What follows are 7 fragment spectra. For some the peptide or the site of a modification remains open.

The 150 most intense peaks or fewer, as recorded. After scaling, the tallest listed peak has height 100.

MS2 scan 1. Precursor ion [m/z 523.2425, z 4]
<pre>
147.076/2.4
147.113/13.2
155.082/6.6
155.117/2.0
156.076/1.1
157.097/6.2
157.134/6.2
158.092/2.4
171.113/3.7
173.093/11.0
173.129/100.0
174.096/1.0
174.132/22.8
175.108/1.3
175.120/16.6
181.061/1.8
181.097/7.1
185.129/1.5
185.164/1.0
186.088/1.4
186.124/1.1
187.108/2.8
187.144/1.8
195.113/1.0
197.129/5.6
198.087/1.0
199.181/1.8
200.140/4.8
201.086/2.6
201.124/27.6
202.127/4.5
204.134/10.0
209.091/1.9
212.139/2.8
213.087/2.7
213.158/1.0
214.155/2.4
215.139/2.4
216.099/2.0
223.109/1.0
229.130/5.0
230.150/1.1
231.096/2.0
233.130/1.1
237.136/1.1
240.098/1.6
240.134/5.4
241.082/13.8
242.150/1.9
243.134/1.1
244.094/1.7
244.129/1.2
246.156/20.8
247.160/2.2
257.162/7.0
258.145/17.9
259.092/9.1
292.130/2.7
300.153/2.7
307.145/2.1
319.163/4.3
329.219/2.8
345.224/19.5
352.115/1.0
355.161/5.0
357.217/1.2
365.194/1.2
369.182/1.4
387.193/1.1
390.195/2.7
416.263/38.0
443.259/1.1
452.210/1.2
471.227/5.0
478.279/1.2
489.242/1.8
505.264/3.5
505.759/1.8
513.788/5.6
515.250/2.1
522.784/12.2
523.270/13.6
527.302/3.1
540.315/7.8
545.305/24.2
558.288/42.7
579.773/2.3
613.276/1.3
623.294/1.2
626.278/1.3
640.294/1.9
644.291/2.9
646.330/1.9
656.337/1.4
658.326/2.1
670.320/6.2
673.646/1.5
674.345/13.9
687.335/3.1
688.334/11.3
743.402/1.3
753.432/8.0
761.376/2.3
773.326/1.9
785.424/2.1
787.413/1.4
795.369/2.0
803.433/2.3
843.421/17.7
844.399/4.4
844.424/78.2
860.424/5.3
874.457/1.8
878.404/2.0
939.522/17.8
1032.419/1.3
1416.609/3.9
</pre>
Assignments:
175.120  y1 +R
246.156  y2 +A
345.224  y3 +V
416.263  y4 +A
545.305  y5 +E
674.345  y6 +E
257.162  b2 +[+57.0215]-AK
515.250  b8++
579.773  b9++ +E
644.291  b10++ +E
1416.609  b11 +E
773.326  b12++ +E
158.092  y1-NH3
229.130  y2-NH3
527.302  y5-H2O
656.337  y6-H2O
240.134  b2-NH3
626.278  b5-NH3
242.150  AVA internal
247.160  y2 M+1
Leading candidate: [+57.0215]-AKQEEKEEEEEEEAVAR
Estimated confidence: 65%
Competing matches: AK[+57.0215]QEEKEEEEEEEAVAR (5%)

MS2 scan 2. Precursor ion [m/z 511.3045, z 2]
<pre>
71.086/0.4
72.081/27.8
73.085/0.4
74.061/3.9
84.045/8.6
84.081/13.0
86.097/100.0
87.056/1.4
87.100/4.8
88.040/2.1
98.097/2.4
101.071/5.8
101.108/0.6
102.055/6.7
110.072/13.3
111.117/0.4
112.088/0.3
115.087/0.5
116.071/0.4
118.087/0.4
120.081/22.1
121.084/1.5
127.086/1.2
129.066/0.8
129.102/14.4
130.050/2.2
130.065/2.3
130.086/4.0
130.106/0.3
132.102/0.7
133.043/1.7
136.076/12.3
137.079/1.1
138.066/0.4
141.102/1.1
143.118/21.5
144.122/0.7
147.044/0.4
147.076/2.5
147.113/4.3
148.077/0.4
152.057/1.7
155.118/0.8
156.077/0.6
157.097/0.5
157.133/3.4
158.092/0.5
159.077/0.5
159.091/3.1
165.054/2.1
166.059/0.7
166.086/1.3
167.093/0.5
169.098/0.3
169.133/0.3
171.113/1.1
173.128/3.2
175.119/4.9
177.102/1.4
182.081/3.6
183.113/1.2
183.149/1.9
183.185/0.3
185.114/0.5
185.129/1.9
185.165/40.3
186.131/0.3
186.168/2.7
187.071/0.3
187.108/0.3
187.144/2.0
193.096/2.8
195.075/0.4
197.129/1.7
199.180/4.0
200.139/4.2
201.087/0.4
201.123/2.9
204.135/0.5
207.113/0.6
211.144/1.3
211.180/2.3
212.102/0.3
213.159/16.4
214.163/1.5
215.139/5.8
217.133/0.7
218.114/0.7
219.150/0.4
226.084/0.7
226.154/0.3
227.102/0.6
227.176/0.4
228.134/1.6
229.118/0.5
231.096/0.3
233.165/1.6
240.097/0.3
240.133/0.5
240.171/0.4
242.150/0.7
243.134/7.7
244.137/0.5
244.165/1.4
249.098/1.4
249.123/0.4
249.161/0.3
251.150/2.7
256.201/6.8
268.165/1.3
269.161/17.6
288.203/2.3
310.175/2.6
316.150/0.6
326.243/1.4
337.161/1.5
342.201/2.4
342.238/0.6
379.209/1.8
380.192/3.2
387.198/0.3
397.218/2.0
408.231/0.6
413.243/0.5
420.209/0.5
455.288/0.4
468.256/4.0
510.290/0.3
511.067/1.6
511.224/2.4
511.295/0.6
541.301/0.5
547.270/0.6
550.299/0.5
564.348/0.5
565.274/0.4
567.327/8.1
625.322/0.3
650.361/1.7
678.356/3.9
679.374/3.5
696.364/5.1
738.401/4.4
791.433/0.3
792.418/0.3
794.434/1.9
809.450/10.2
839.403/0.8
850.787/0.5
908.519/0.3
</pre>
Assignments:
132.102  y1 +L
269.161  y2 +H
397.218  y3 +Q
468.256  y4 +A
567.327  y5 +V
696.364  y6 +E
809.450  y7 +L
908.519  y8 +V
213.159  b2 +LV
326.243  b3 +L
455.288  b4 +E
251.150  y2-H2O
379.209  y3-H2O
380.192  y3-NH3
550.299  y5-NH3
678.356  y6-H2O
791.433  y7-H2O
792.418  y7-NH3
185.165  a2
143.118  VA-CO internal
171.113  VA internal
201.123  EV-CO internal
215.139  LE-CO internal
229.118  EV internal
243.134  LE internal
337.161  AQH internal
342.201  VLE internal
72.081  immonium V
84.045  immonium E-H2O
86.097  immonium L/I
101.071  immonium Q
102.055  immonium E
110.072  immonium H
73.085  immonium V M+1
87.100  immonium L/I M+1
144.122  VA-CO internal M+1
186.168  a2 M+1
214.163  b2 M+1
244.137  LE internal M+1
Leading candidate: LVLEVAQHL
Estimated confidence: 99%
Mass error: -2.3 ppm; Protein's organism: Mus musculus

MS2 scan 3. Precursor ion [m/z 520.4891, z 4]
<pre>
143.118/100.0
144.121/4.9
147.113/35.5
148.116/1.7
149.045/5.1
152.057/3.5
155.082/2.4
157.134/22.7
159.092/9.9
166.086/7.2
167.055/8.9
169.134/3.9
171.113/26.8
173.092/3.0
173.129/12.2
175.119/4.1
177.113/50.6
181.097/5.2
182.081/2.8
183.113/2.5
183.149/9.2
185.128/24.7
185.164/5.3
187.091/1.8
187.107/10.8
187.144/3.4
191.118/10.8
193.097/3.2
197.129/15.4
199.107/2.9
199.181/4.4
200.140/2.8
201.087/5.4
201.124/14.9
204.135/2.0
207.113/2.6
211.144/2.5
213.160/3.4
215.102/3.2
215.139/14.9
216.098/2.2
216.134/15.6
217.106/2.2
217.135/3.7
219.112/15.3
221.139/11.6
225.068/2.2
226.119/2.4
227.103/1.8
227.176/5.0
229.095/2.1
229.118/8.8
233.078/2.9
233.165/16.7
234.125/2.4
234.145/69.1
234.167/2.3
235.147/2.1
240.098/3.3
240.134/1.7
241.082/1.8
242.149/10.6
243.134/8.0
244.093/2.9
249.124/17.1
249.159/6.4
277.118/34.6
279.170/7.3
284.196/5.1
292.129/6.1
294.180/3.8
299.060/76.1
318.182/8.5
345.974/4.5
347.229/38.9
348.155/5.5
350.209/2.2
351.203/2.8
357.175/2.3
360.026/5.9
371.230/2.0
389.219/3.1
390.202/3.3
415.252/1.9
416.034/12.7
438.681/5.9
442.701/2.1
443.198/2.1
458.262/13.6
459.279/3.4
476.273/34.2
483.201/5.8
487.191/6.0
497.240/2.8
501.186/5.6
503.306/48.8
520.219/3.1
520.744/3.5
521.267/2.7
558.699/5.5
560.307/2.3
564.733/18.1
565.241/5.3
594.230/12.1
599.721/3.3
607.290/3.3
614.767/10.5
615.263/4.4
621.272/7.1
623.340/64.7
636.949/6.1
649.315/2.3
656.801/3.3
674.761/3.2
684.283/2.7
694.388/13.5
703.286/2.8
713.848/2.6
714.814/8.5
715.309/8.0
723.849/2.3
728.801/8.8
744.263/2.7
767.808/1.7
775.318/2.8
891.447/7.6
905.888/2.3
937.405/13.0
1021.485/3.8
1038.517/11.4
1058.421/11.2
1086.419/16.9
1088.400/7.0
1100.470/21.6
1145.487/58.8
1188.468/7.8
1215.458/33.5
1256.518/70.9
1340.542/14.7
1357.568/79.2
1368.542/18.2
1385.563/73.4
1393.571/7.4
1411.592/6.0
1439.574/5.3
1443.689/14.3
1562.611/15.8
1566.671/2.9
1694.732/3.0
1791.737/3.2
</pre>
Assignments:
147.113  y1 +K
234.145  y2 +S
347.229  y3 +I
476.273  y4 +E
623.340  y5 +F
1566.671  y13
1694.732  y14 +Q
171.113  b2 +GI
1385.563  b12
216.134  y2-H2O
458.262  y4-H2O
1791.737  y15-H2O
1368.542  b12-NH3
1439.574  b13-NH3
143.118  a2
1357.568  a12
348.155  AFE internal
390.202  FEI internal
144.121  a2 M+1
148.116  y1 M+1
217.135  y2-H2O M+1
235.147  y2 M+1
Leading candidate: GIVDQSQQAYQEAFEISK with a calcium ion in place of two protons (+37.947 Da); the site is not settled
Estimated confidence: 40%

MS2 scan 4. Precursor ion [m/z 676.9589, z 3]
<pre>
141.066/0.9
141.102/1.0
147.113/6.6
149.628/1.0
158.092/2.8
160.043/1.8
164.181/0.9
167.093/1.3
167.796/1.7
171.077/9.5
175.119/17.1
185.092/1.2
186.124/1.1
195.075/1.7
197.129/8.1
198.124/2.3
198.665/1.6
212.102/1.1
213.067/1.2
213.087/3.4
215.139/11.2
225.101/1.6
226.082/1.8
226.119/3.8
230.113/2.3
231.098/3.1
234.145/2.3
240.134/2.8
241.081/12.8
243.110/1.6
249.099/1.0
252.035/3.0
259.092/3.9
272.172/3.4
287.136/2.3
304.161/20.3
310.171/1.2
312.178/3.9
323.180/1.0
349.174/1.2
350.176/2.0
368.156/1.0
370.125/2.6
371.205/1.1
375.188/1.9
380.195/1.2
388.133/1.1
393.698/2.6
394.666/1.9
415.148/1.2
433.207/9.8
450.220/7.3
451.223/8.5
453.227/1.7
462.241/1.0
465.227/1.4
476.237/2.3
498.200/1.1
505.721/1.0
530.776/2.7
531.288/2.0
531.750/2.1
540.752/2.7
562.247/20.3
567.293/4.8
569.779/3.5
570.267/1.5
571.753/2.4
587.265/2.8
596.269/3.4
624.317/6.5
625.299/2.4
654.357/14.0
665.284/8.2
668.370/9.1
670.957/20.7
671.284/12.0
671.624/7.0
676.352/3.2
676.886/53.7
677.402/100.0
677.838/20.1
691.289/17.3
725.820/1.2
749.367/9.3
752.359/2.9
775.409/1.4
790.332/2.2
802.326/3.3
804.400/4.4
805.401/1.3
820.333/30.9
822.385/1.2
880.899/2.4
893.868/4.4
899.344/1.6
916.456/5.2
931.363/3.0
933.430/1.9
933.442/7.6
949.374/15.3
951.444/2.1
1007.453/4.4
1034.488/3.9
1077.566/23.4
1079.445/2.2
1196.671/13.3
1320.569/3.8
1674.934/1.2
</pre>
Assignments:
175.119  y1 +R
304.161  y2 +E
433.207  y3 +E
562.247  y4 +E
691.289  y5 +E
820.333  y6 +E
949.374  y7 +E
893.868  y13++
540.752  b8++
158.092  y1-NH3
287.136  y2-NH3
802.326  y6-H2O
931.363  y7-H2O
804.400  b6-H2O
933.442  b7-H2O
531.750  b8-H2O++
596.269  b9-H2O++
1320.569  b10-H2O
215.139  a2
670.957  precursor-H2O+++
231.098  EE-CO internal
241.081  EE-H2O internal
259.092  EE internal
323.180  H[+57.0215]K internal
370.125  EEE-H2O internal
388.133  EEE internal
805.401  b6-H2O M+1
Leading candidate: ELEH[+57.0215]KQEEEEEEEER
Estimated confidence: 40%
Competing matches: ELEHK[+57.0215]QEEEEEEEER (15%); ELE[+57.0215]HKQEEEEEEEER (15%)

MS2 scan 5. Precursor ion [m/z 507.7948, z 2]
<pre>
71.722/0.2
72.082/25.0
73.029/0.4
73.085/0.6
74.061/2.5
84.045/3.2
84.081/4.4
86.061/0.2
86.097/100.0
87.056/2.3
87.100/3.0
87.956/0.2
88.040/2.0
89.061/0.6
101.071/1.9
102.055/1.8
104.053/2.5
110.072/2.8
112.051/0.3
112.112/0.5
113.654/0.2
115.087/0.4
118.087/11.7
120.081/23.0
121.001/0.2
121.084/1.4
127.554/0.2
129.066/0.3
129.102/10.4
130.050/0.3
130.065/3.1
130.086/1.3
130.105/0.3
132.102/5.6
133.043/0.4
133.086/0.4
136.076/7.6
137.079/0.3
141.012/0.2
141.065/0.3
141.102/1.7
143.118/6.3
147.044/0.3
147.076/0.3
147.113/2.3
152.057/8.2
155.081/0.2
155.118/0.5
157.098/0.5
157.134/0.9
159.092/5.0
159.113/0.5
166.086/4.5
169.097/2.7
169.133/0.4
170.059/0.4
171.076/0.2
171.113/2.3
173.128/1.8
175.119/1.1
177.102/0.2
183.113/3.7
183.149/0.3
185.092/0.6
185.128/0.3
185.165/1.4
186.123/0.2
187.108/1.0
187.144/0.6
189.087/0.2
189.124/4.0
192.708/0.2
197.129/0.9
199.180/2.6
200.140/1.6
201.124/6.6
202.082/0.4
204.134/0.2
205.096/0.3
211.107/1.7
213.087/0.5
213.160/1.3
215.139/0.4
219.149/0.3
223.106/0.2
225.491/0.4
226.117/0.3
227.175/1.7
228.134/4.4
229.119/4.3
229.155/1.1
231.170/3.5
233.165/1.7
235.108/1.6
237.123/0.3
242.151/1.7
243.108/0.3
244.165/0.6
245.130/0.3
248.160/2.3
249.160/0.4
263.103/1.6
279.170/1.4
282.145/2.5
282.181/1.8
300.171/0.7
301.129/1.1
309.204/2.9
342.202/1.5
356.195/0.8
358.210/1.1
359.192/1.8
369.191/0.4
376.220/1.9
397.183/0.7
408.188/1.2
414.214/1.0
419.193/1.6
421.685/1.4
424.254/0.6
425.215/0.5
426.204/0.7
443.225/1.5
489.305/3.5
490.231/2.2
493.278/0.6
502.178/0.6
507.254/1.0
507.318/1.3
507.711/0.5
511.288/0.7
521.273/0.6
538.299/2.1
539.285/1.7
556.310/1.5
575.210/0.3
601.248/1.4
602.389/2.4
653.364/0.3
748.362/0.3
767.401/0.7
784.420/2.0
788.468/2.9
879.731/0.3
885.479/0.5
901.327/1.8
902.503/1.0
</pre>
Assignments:
118.087  y1 +V
231.170  y2 +L
171.113  b2 +LG
242.151  b3 +A
356.195  b4 +N
443.225  b5 +S
556.310  b6 +L
784.420  b8 +LD
213.160  y2-H2O
425.215  b5-H2O
538.299  b6-H2O
539.285  b6-NH3
767.401  b8-NH3
143.118  a2
101.071  GA-CO internal
129.066  GA internal
173.128  SL-CO internal
183.113  SL-H2O internal
199.180  LL-CO internal
201.124  SL internal
202.082  NS internal
227.175  LL internal
229.119  LD internal
243.108  GAN internal
342.202  LLD internal
72.082  immonium V
86.097  immonium L/I
87.056  immonium N
88.040  immonium D
73.085  immonium V M+1
87.100  immonium L/I M+1
Leading candidate: LGANSLLDLV
Estimated confidence: 75%

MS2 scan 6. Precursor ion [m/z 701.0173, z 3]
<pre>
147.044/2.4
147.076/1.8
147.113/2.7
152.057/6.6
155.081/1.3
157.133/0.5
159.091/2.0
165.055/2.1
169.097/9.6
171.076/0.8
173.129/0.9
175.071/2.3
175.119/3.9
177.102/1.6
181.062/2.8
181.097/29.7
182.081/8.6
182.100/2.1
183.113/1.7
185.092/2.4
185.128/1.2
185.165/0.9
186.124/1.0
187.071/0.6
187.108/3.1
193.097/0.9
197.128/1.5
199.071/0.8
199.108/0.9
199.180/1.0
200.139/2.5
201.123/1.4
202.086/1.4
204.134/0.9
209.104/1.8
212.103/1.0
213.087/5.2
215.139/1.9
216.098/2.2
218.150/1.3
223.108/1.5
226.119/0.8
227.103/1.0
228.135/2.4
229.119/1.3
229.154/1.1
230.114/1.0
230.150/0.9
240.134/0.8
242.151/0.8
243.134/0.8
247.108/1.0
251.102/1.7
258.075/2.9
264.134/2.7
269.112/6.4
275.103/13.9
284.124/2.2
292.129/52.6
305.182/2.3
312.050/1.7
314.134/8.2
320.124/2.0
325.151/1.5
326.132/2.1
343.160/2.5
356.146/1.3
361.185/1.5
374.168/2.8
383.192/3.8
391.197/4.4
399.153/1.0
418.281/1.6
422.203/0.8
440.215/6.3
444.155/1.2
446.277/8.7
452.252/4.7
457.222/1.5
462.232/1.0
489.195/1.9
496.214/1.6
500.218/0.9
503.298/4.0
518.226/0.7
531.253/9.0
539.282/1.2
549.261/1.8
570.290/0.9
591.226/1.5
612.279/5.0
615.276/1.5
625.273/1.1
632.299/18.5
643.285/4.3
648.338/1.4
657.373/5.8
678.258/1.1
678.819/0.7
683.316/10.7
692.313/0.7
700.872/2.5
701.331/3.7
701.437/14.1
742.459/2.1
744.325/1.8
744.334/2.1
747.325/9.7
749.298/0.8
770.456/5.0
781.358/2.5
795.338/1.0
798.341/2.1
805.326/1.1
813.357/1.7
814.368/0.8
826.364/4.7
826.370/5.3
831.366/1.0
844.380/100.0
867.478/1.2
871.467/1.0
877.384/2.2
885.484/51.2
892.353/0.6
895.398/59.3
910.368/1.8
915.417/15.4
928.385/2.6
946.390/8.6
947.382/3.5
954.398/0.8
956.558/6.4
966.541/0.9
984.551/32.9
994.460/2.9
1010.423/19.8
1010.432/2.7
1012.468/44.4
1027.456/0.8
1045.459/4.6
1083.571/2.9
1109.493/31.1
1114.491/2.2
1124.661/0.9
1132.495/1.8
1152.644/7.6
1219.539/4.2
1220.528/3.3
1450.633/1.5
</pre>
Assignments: none made
Leading candidate: none found

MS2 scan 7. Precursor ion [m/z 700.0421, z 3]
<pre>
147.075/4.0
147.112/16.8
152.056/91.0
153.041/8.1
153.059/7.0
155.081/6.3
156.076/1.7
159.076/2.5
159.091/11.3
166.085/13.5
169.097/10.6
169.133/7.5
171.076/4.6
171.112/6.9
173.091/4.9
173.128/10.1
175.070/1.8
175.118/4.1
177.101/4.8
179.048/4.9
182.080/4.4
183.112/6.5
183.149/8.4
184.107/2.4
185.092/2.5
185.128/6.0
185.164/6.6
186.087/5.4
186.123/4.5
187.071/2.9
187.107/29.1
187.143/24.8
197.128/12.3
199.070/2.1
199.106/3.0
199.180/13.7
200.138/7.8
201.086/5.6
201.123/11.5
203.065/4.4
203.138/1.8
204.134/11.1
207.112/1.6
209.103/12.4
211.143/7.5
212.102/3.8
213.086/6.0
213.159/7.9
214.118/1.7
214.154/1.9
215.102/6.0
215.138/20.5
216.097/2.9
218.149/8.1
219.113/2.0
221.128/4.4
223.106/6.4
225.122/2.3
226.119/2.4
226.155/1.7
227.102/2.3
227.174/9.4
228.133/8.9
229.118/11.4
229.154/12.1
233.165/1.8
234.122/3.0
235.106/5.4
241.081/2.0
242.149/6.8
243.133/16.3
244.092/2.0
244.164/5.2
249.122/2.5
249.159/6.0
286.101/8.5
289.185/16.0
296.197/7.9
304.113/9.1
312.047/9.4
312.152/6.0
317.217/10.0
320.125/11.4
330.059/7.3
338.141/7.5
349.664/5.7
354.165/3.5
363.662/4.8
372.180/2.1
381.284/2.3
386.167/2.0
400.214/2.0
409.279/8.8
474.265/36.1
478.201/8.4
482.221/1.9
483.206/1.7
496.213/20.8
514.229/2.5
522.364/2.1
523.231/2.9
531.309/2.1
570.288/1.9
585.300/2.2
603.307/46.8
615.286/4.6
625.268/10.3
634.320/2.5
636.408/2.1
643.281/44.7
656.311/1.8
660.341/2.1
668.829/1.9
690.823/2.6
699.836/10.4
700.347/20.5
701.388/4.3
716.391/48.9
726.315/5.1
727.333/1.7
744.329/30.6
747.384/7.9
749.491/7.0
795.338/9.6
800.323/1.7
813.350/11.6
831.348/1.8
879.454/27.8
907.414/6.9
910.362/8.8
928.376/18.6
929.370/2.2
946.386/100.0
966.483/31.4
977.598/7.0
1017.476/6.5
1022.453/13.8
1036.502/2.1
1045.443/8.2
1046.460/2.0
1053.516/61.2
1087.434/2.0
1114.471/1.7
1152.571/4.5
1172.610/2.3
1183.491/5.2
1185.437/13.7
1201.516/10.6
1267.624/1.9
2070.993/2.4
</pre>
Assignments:
204.134  y1 +K[+57.0215]
317.217  y2 +I
531.309  y4 +DV
747.384  y6 +SE
907.414  y7 +C[+57.0215]
211.143  b2 +LP
409.279  b4 +VV
522.364  b5 +I
636.408  b7 +GG
749.491  b8 +L
977.598  b10 +LD
186.123  y1-H2O
187.107  y1-NH3
183.149  a2
381.284  a4
Leading candidate: LPVVIGGLLDVDC[+57.0215]SEDVIK[+57.0215]
Estimated confidence: 40%

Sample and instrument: Sample source (organism): Mus musculus. Protease: trypsin. Acquisition was done on timsTOF. Charge deconvolution was applied to those fragments whose charge was readable.